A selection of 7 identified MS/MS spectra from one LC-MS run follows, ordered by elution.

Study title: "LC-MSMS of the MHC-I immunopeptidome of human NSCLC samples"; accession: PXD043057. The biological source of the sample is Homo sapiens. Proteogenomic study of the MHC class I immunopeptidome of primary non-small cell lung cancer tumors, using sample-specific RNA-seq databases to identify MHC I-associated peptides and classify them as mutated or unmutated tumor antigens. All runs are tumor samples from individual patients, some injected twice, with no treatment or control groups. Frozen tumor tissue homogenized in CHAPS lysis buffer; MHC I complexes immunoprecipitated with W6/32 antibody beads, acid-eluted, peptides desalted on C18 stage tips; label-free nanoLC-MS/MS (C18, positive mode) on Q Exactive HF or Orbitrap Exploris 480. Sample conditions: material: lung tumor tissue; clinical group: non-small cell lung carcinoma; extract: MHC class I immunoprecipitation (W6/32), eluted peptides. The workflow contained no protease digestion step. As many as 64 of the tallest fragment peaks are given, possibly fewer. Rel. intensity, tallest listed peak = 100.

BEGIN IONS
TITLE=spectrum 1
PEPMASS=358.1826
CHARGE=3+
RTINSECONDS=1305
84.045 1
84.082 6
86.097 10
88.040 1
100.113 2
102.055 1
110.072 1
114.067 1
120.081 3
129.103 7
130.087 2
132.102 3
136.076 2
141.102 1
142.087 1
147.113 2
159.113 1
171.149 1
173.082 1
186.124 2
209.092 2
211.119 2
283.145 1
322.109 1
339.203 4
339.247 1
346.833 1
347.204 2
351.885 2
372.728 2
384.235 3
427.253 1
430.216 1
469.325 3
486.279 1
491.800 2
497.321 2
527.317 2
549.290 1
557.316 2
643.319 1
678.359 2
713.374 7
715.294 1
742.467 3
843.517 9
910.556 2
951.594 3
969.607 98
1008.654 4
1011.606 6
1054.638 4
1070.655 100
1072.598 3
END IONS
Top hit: NVFYGHHAK
Probability correct: 0.90
Elemental formula: C50H69N15O12
Bond coverage: 3 of 8
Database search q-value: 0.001
Assigned peaks:
84.082 imm. K-NH3
110.072 imm. H
120.081 imm. F
129.103 y1-H2O
130.087 y1-NH3
136.076 imm. Y
147.113 y1
186.124 a2
430.216 y7²⁺
549.290 y5

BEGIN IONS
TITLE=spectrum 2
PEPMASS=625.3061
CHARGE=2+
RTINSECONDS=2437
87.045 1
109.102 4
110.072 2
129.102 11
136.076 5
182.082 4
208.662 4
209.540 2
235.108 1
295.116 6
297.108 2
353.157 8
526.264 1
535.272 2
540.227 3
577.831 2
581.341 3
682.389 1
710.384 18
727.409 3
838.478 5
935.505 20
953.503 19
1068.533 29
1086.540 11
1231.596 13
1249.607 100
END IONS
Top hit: RPVDLEKDDY
Probability correct: 0.99
Elemental formula: C54H84N14O20
Bond coverage: 5 of 9
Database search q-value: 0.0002
Assigned peaks:
136.076 imm. Y
182.082 y1
297.108 y2
540.227 y4
581.341 b5
682.389 a6
710.384 b6
838.478 b7
953.503 b8
1068.533 b9
1249.607 precursor

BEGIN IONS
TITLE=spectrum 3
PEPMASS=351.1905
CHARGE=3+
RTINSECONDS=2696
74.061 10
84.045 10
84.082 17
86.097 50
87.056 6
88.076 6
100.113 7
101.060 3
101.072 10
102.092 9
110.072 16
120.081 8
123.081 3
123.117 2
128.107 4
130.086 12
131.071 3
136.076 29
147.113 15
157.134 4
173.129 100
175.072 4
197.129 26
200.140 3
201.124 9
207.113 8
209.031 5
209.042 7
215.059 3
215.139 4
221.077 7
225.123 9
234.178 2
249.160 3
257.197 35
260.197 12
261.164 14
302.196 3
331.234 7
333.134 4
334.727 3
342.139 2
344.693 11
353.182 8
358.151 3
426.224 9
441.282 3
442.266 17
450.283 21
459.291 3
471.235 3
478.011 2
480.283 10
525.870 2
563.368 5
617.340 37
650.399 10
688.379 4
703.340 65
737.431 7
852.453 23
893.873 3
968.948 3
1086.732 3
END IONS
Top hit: SLYAHGYLK
Probability correct: 0.99
Elemental formula: C50H74N12O13
Bond coverage: 6 of 8
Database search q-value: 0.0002
Assigned peaks:
74.061 y1²⁺
84.082 imm. K-NH3
86.097 imm. L/I
110.072 imm. H
130.086 y1-NH3
136.076 imm. Y
147.113 y1
173.129 a2
201.124 b2
260.197 y2
344.693 y6²⁺
358.151 int(HGY)
426.224 y7²⁺
471.235 int(HGYL)
480.283 y4
617.340 y5
688.379 y6

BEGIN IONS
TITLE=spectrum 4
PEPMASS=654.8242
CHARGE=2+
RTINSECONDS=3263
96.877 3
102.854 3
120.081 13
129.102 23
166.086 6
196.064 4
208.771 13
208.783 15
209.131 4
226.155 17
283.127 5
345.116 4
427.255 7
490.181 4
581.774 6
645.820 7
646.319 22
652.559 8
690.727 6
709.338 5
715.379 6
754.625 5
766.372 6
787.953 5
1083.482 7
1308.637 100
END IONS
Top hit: KPWMEKNQTF
Probability correct: 0.90
Elemental formula: C60H89N15O16S
Bond coverage: 3 of 9
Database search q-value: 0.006
Assigned peaks:
120.081 imm. F
166.086 y1
209.131 b2-NH3
226.155 b2
581.774 y9-H2O²⁺
645.820 precursor-H2O²⁺
646.319 precursor-NH3²⁺
766.372 y6
1083.482 y8
1308.637 precursor

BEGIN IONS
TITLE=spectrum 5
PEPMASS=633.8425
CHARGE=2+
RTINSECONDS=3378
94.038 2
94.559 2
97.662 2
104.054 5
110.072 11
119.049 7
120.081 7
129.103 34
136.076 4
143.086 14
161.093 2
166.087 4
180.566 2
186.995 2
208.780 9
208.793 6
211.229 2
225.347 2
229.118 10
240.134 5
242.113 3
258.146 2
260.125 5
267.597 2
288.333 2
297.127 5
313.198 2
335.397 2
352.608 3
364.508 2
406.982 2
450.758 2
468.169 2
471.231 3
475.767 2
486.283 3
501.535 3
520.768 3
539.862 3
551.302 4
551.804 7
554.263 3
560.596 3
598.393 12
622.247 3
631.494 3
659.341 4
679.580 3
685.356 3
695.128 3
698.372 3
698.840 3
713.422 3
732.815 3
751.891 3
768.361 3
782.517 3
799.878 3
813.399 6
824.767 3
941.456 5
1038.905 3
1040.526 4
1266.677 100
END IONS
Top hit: KEIKDVKEMF
Probability correct: 0.90
Elemental formula: C57H95N13O17S
Bond coverage: 5 of 9
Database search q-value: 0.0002
Assigned peaks:
104.054 imm. M
120.081 imm. F
166.087 y1
240.134 b2-H2O
258.146 b2
297.127 y2
551.302 b9²⁺
554.263 y4
713.422 b6
768.361 y6
1266.677 precursor

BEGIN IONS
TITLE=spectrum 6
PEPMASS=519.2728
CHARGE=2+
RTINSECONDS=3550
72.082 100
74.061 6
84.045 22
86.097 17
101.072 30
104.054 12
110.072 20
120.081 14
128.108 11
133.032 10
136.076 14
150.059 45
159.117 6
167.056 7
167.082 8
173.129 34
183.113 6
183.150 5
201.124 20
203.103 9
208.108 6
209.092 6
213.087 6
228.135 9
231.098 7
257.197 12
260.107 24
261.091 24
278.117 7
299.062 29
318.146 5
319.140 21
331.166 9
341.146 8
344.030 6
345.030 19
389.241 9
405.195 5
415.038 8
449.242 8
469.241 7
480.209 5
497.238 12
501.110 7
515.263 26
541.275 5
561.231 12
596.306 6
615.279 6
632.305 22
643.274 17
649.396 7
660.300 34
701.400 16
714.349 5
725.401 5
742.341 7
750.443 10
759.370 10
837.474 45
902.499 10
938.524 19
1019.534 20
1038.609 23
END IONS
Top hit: QPSPLPVHY
Probability correct: 0.90
Elemental formula: C49H72N12O13
Bond coverage: 3 of 8
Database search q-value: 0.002
Assigned peaks:
72.082 imm. V
84.045 imm. Q-NH3
86.097 imm. L/I
101.072 a1
110.072 imm. H
136.076 imm. Y
208.108 b2-H2O
209.092 b2-NH3
319.140 y2
515.263 y4
701.400 b7-H2O
725.401 y6
Probably co-isolated: VTSTFIIEK [z=2] - b2 201.124, y3 389.241, y5 649.396, y6 750.443, y7 837.474, y8 938.524

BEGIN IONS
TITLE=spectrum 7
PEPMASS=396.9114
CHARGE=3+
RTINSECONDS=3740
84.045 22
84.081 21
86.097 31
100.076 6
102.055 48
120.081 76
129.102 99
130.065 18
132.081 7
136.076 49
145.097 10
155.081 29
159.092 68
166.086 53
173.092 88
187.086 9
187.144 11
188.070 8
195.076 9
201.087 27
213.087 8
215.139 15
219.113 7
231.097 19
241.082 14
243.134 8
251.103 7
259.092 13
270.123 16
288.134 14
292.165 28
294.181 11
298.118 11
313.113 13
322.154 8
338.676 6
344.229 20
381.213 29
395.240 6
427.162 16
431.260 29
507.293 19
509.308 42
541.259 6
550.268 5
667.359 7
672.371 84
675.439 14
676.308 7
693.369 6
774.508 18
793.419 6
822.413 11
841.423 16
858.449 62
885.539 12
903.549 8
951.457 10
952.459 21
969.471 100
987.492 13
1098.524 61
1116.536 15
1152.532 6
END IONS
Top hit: ATLEVSSIIKK
Probability correct: 0.90
Elemental formula: C53H97N13O17
Bond coverage: 4 of 10
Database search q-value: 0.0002
Assigned peaks:
84.045 imm. E-H2O
84.081 imm. K-NH3
86.097 imm. L/I
102.055 imm. E
129.102 y1-H2O
145.097 a2
155.081 b2-H2O
173.092 b2
675.439 y6
774.508 y7
885.539 y8-H2O
903.549 y8